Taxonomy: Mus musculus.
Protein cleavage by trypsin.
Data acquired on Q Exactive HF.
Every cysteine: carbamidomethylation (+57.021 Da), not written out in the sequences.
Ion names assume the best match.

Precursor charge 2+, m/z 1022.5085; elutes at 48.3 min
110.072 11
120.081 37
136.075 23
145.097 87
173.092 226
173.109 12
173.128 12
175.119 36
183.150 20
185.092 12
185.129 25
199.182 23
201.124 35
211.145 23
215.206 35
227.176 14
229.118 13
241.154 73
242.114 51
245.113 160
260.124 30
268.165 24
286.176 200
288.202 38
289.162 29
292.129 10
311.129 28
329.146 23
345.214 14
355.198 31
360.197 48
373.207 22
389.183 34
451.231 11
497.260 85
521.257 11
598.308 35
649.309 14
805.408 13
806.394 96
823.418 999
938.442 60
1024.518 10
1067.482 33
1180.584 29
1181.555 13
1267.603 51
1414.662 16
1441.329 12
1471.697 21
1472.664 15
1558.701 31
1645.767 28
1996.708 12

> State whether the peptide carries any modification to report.
Modifications to report: none.

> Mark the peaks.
[(175.119, "y1 +R"), (289.162, "y2 +N"), (360.197, "y3 +A"), (497.260, "y4 +H"), (598.308, "y5 +T"), (823.418, "y7 +PQ"), (938.442, "y8 +D"), (1067.482, "y9 +E"), (1180.584, "y10 +L"), (1267.603, "y11 +S"), (1414.662, "y12 +F"), (1471.697, "y13 +G"), (1558.701, "y14 +S"), (1645.767, "y15 +S"), (173.092, "b2 +TA"), (286.176, "b3 +L"), (805.408, "y7-H2O"), (806.394, "y7-NH3"), (268.165, "b3-H2O"), (145.097, "a2"), (173.128, "internal LS-CO"), (185.129, "internal AL"), (199.182, "internal LL-CO"), (201.124, "internal LS"), (227.176, "internal LL"), (292.129, "internal SGF"), (649.309, "internal PQTHAN"), (110.072, "imm(H)"), (120.081, "imm(F)")]

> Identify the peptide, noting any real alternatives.
TALLSSGFSLEDPQTHANR
Match probability: 99%

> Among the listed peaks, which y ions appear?
y1, y2, y3, y4, y5, y7, y8, y9, y10, y11, y12, y13, y14 and y15.

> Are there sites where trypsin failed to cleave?
There are none.

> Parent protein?
Heat shock protein HSP 90-alpha (Hsp90aa1, P07901), residues 670 to 688.